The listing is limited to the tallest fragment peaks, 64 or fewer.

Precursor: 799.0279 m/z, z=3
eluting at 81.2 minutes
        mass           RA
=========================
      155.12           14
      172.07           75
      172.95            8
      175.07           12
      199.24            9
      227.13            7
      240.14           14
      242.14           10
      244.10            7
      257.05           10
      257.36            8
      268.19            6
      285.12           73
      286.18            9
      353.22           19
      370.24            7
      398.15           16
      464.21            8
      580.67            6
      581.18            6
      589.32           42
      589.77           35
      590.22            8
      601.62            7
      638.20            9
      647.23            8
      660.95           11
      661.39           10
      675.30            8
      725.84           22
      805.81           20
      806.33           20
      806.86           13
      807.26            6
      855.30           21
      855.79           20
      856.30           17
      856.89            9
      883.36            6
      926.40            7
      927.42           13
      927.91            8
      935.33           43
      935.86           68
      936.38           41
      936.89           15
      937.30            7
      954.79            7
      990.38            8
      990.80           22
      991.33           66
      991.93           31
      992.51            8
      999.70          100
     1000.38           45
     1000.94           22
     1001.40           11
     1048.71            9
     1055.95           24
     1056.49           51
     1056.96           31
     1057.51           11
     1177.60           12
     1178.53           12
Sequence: GNLLQC[Carbamidomethyl]VC[Carbamidomethyl]TGN[Deamidated]GRGEWKC[Carbamidomethyl]ER (90%)
Molecular formula: C96H155N33O33S3
Cleavages seen: 12 of 19
Taxon: Mus musculus
Neutral mass: 2394.062 Da
Residues the ladder does not order: G1-N2, G12-K17, C18-E19
Matched peaks: 175.07 (y1 +R), 464.21 (y3 +C[Carbamidomethyl]E), 1177.60 (y9), 589.32 (y9²⁺), 647.23 (y10²⁺ +N[Deamidated]), 675.30 (y11²⁺ +G), 725.84 (y12²⁺ +T), 805.81 (y13²⁺ +C[Carbamidomethyl]), 855.30 (y14²⁺ +V), 935.86 (y15²⁺ +C[Carbamidomethyl]), 999.70 (y16²⁺ +Q), 1055.95 (y17²⁺ +L), 172.07 (b2 +GN), 285.12 (b3 +L), 398.15 (b4 +L), 926.40 (y15-H2O²⁺), 990.38 (y16-H2O²⁺), 155.12 (b2-NH3), 268.19 (b3-NH3), 927.42 (b8-H2O), 257.05 (a3), 370.24 (a4)

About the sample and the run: organism=Mus musculus. enzyme=trypsin. Low-resolution MS/MS; allow 0.5 m/z on fragment masses.